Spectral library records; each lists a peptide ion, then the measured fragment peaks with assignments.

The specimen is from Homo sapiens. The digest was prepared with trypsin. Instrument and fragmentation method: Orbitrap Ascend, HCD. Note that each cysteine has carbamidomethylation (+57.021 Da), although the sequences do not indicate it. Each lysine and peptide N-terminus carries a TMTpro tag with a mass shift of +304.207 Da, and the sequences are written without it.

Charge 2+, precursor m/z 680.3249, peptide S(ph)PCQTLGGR
[631.336, 999] (prec-H3PO4 2+)|[640.341, 527]|[888.434, 342] (y8)|[374.235, 197]|[1106.545, 122]|[1101.526, 119]|
[1100.528, 105]|[1105.542, 93]|[1104.537, 83]|[622.329, 82]|[1118.538, 41]|[621.353, 39]|
[671.319, 38] (prec-H2O 2+)|[749.411, 37]|[388.288, 37]|[305.213, 35] (whole tag)|[1099.530, 34]|[1014.474, 33]|
[1124.555, 33]|[175.119, 32] (y1)|[550.315, 31]|[392.246, 29]|[1123.550, 26]|[503.293, 26] (y5)|
[158.092, 24] (y1-NH3)|[1089.524, 23]|[1083.503, 23]|[230.170, 21]|[870.424, 21] (y8-H2O)|[1122.545, 21]|
[532.306, 21]|[272.135, 21] (y3-NH3)|[820.448, 19]|[289.161, 19] (y3)|[1032.500, 19]|[548.372, 18]|
[957.456, 18]|[1088.524, 17]|[402.246, 16] (y4)|[973.511, 15] (b6-H3PO4)|[585.832, 15]|[1011.466, 15]|
[248.194, 15]|[196.107, 14]|[871.406, 14] (y8-NH3)|[935.474, 13]|[1087.513, 13]|[791.381, 13] (y7)|
[671.812, 12] (prec-NH3 2+)|[1135.542, 12]|[386.149, 12] (internal PCQ)|[1086.518, 12]|[609.323, 12]|[1082.510, 11]|
[759.378, 11] (b4-H3PO4)|[1198.504, 11]|[302.175, 11]|[562.354, 11]|[860.425, 10] (b5-H3PO4)|[1204.522, 10]|
[421.711, 10]|[472.213, 10] (b1)
Conf.: high

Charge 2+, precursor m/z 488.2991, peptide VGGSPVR
[815.452, 999]|[814.453, 966]|[175.119, 902] (y1)|[820.471, 885]|[819.467, 583]|[818.465, 569]|
[605.358, 509] (b4)|[439.246, 494]|[813.456, 329]|[801.480, 253] (b6)|[572.314, 214] (y6)|[354.212, 195] (y3-NH3)|
[448.253, 186]|[373.218, 156]|[587.346, 149] (b4-H2O)|[505.275, 146]|[305.213, 142] (whole tag)|[518.326, 133] (b3)|
[158.092, 132] (y1-NH3)|[455.590, 127]|[773.481, 123] (a6)|[746.427, 122]|[169.133, 119]|[404.282, 116] (b1)|
[797.428, 115]|[722.369, 111]|[803.447, 87]|[479.294, 84] (prec-H2O 2+)|[371.238, 80] (y3)|[847.462, 73]|
[233.180, 73]|[716.352, 68]|[230.170, 67]|[577.362, 67] (a4)|[671.377, 67]|[439.270, 65]|
[743.417, 59]|[800.442, 57]|[197.128, 57]|[802.441, 55]|[287.670, 55]|[626.387, 55]|
[718.352, 51]|[707.406, 49]|[846.455, 47]|[845.458, 46]|[461.303, 46] (b2)|[356.192, 45]|
[442.239, 45]|[424.240, 43]|[735.359, 43]|[376.287, 42] (a1)|[835.916, 42]|[157.108, 41] (y1-H2O)|
[171.689, 39]|[163.956, 39]|[344.698, 38]|[162.178, 36]|[297.605, 36]|[147.793, 35]
Conf.: fairly high

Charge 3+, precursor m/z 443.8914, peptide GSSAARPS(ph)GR
[411.232, 999] (prec-H3PO4 3+)|[538.785, 192]|[417.236, 166]|[537.781, 152]|[398.214, 149] (y4-H3PO4)|[535.777, 126]|
[535.278, 56]|[175.119, 52] (y1)|[607.337, 48] (b4)|[232.140, 43] (y2)|[530.273, 43]|[608.326, 41]|
[405.228, 37]|[410.898, 26]|[766.393, 25]|[679.362, 25]|[518.290, 25] (b3-H2O)|[527.265, 24]|
[536.300, 24] (b3)|[910.448, 24]|[501.763, 23]|[158.092, 23] (y1-NH3)|[449.268, 22] (b2)|[500.781, 21] (b8-H3PO4 2+)|
[853.426, 21]|[551.779, 19]|[368.203, 19]|[678.377, 18] (b5)|[529.771, 17]|[329.157, 17]|
[380.204, 17]|[548.291, 16]|[529.286, 15] (b9-H3PO4 2+)|[547.791, 14]|[545.280, 14]|[550.275, 13]|
[401.229, 13]|[695.401, 12]|[362.235, 12] (b1)|[269.148, 12]|[553.784, 12]|[546.783, 11]|
[544.781, 11]|[431.257, 11] (b2-H2O)|[391.548, 11]|[211.118, 11]|[416.225, 11]|[157.108, 10] (y1-H2O)
Conf.: high